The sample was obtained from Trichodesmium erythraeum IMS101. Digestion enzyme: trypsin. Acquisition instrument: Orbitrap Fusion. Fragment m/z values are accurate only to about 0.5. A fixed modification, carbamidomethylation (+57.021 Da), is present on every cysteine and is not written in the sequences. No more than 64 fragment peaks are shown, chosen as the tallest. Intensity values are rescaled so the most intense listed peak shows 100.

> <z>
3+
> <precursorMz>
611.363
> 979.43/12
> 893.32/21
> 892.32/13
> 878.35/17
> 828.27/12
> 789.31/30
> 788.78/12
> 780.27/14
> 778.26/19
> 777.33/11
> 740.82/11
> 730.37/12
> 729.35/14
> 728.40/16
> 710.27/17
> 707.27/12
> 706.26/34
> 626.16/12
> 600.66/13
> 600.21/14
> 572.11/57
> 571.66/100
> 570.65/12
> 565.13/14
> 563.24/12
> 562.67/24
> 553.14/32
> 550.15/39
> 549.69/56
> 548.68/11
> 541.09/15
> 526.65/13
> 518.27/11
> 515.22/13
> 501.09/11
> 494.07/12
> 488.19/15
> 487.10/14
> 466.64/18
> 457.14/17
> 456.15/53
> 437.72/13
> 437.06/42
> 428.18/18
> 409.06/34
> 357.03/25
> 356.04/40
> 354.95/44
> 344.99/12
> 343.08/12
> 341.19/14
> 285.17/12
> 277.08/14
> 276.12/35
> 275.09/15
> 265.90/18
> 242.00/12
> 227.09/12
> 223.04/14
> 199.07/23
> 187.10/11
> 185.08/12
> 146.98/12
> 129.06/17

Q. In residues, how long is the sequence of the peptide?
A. The peptide has 17 residues.

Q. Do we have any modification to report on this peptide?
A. None.

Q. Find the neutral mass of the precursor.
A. Using (m/z − 1.00728) × 3, the mass is 1831.067 Da.

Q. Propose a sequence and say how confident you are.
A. RGELPPQNLVIQLVAGK (firm)

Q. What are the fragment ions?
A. 129.06 (a1 or y1-H2O), 146.98 (y1), 275.09 (y3), 343.08 (b3), 456.15 (b4), 457.14 (b4 13C), 487.10 (y5), 553.14 (b5 or b10++), 710.27 (y7-H2O), 728.40 (y7), 778.26 (b7), 892.32 (b8)

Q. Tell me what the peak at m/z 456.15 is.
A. m/z 456.15 corresponds to b4, i.e. the first 4 residues (RGEL), charge 1+.

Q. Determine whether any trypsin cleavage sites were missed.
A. 1; cleavage was missed after R1.

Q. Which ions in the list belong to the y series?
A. y1, y3, y5 and y7.

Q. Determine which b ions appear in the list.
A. b3, b4, b7 and b8.